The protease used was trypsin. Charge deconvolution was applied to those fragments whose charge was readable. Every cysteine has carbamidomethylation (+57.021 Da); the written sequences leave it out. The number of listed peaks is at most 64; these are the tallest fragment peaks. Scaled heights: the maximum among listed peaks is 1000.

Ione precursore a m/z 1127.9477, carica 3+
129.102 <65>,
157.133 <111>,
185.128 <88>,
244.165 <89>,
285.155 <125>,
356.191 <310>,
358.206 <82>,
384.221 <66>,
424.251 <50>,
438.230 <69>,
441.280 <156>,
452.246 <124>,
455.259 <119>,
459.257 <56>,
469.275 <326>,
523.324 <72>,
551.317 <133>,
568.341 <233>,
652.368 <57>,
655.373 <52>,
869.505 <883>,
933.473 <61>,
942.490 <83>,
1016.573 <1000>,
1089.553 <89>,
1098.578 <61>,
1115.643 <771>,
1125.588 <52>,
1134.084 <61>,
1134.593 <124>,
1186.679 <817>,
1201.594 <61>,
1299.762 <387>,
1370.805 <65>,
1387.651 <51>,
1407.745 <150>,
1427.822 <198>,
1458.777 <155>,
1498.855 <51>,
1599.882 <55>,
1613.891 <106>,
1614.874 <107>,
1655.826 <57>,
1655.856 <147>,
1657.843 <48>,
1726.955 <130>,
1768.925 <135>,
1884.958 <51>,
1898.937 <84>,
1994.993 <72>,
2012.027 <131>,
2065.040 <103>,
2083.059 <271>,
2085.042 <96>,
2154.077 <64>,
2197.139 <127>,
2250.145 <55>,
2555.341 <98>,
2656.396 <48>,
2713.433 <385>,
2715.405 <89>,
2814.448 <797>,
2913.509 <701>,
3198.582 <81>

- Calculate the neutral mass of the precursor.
  Mass (neutral) 3380.821 Da, computed as (m/z − 1.00728) × 3.

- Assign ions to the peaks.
  129.102: y1-H2O; 157.133: a2; 185.128: b2; 244.165: y2; 285.155: int IGN; 356.191: b4; 358.206: y3; 384.221: int GNIV; 441.280: a5; 452.246: b5-NH3; 459.257: y4; 469.275: b5; 551.317: b6-NH3; 568.341: b6; 652.368: b7-NH3; 869.505: y8; 933.473: b18-H2O^2+; 942.490: b10; 1016.573: y9; 1098.578: b22^2+; 1115.643: y10; 1125.588: b23-NH3^2+; 1134.084: b23^2+; 1134.593: b23^2+ isotope; 1186.679: y11; 1299.762: y12; 1370.805: y13; 1407.745: y27^2+; 1427.822: y14; 1498.855: y15; 1613.891: y16; 1655.856: b16; 1726.955: y17; 1768.925: b17; 1994.993: b20-NH3; 2012.027: b20; 2065.040: b21-H2O; 2083.059: b21; 2250.145: b23-NH3; 2555.341: y24; 2656.396: y25; 2713.433: y26; 2814.448: y27; 2913.509: y28

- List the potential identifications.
  1) AIGNIVTGTDEQTQKVIDAGALAVFPSLLTNPK (prob. 99%)

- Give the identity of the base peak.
  At m/z 1016.573: y9, corresponding to the last 9 residues (FPSLLTNPK), charge 1+.

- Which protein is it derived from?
  Importin subunit alpha-1 (Kpna2, P52293, Mus musculus), residues 316 to 348.

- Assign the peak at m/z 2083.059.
  Ion b21 is the peak at m/z 2083.059: the first 21 residues (AIGNIVTGTDEQTQKVIDAGA), charge 1+.

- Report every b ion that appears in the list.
  b2, b4, b5, b6, b10, b16, b17, b20, b21, b22 and b23.